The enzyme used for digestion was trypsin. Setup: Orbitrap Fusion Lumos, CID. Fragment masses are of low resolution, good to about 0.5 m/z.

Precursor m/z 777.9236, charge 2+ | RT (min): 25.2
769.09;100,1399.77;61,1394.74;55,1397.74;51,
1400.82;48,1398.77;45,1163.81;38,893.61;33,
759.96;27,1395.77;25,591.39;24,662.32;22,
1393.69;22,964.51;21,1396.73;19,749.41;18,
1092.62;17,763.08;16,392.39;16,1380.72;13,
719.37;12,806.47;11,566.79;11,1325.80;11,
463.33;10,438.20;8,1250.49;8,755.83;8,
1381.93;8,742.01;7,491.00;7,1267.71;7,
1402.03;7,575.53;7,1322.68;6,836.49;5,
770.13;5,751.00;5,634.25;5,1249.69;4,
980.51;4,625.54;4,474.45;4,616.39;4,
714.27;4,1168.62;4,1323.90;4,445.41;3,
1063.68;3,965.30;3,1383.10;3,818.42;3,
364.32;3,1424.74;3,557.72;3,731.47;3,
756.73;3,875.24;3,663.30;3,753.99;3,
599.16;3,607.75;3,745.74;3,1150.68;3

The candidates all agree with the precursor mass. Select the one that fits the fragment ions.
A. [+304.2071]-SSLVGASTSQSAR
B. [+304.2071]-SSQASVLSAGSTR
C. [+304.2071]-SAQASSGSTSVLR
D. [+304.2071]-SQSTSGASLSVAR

Candidate C.

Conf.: 99%
Labelled peaks:
a1 364.32
b1 392.39
b2-H2O 445.41
b2 463.33
y4 474.45
y5 575.53
b3 591.39
b4 or y6 662.32
y7 719.37
b5-H2O 731.47
b5 749.41
prec-H2O++ 769.09
y8 806.47
b6-H2O 818.42
b6 836.49
y9 893.61
y10 964.51
b8 980.51
b9-H2O 1063.68
y11 1092.62
b10-H2O 1150.68
y12 1163.81
b10 1168.62
b11-H2O 1249.69
b11-NH3 1250.49
b11 1267.71
b12 1380.72